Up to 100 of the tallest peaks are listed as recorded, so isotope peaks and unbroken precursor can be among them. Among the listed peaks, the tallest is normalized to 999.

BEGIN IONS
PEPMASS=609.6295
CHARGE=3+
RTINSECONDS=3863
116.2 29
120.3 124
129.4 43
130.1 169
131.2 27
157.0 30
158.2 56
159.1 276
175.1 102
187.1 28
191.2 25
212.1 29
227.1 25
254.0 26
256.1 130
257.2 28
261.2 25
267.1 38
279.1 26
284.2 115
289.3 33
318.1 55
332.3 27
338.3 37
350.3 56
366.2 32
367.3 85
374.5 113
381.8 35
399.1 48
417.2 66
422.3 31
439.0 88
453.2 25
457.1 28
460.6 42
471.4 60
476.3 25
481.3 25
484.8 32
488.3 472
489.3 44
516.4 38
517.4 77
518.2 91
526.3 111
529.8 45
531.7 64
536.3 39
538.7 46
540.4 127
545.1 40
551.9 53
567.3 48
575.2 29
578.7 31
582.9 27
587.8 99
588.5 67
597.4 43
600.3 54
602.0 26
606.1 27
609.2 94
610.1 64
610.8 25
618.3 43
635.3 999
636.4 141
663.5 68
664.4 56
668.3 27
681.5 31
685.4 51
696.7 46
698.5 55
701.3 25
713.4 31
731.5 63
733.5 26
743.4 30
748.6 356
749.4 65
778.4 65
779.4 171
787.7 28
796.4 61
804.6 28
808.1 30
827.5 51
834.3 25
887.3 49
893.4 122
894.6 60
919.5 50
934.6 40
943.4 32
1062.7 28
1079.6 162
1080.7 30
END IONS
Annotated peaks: 635.3 = y5; 488.3 = y4; 748.6 = y6; 159.1 = imm. W; 779.4 = b6-NH3; 1079.6 = b8; 636.4 = y5 isotope; 540.4 = b8^2; 893.4 = b7; 175.1 = y1; 587.8 = b9-H2O^2; 367.3 = b3; 417.2 = y3; 749.4 = y6 isotope; 796.4 = b6; 489.3 = y4 isotope; 934.6 = y7; 536.3 = b4-NH3; 1080.7 = b8 isotope; 212.1 = b2-H2O
Candidate: QTHWQDPWLFAQNR
Posterior probability: 99%
Modifications: none; Formula: C84H115N25O22; Monoisotopic mass: 1825.8649 Da; Error: +1.0 ppm; Cleavages seen: 8 of 13; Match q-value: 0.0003; Species: Methylorubrum extorquens

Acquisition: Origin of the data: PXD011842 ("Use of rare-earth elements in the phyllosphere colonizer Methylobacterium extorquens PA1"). The sample was sourced from Methylorubrum extorquens PA1. Experimental condition: strain: PA1; material: bacterial cells. Digest: trypsin. Acquisition details: instrument Orbitrap Fusion, fragmentation HCD. Fragments were measured at unit resolution, so match them within 0.5 m/z.